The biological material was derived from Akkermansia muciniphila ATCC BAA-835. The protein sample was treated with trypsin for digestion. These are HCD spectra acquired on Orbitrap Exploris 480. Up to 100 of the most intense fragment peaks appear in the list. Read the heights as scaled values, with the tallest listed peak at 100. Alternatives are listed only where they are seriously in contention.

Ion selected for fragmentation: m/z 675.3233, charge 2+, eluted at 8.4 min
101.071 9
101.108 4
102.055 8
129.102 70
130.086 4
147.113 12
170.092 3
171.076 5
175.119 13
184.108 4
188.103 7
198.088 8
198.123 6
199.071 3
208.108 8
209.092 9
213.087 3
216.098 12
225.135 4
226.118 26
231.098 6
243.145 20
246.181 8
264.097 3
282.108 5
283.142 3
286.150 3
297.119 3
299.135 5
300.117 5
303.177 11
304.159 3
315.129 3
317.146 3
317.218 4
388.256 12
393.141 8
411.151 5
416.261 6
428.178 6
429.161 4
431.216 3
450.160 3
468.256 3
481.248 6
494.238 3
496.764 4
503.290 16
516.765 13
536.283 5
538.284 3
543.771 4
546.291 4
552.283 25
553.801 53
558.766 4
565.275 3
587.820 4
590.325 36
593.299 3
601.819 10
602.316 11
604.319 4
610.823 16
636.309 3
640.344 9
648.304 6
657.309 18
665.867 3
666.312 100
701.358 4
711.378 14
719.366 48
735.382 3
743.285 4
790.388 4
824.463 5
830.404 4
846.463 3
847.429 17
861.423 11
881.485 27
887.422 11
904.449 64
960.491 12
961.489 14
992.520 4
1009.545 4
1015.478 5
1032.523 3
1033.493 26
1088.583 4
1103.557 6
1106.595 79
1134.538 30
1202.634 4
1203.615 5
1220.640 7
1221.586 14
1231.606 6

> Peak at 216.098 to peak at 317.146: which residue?
The gap is 101.048, which matches threonine (T), residue mass 101.048.

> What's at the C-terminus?
Arginine, R.

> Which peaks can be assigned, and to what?
175.12 y1
303.18 y2
416.26 y3
503.29 y4
590.33 y5
719.37 y6
847.43 y7
904.45 y8
1033.49 y9
1134.54 y10
216.10 b2
317.15 b3
286.15 y2-NH3
701.36 y6-H2O
830.40 y7-NH3
887.42 y8-NH3
1015.48 y9-H2O
558.77 y10-H2O++
198.09 b2-H2O
199.07 b2-NH3
299.14 b3-H2O
300.12 b3-NH3
428.18 b4-H2O
429.16 b4-NH3
743.29 b7-NH3
101.07 a1
188.10 a2
666.31 parent-H2O++
213.09 internal TE-H2O
231.10 internal TE
297.12 internal EGQ-H2O
315.13 internal EGQ
102.06 immonium E

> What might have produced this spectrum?
QSTEGQESSIQR (prob. 90%)
Probably mixed in: KNPQGLAHDAAVK (2+), giving y1 147.11, b2 243.15, y2 246.18, y3 317.22, y4 388.26, b4 468.26, y6 640.34, y7 711.38, y8 824.46, b8 846.46, y9 881.49, b9 961.49, y10 1009.55, b10 1032.52, b11 1103.56, y11 1106.60, b12 1202.63, y12 1220.64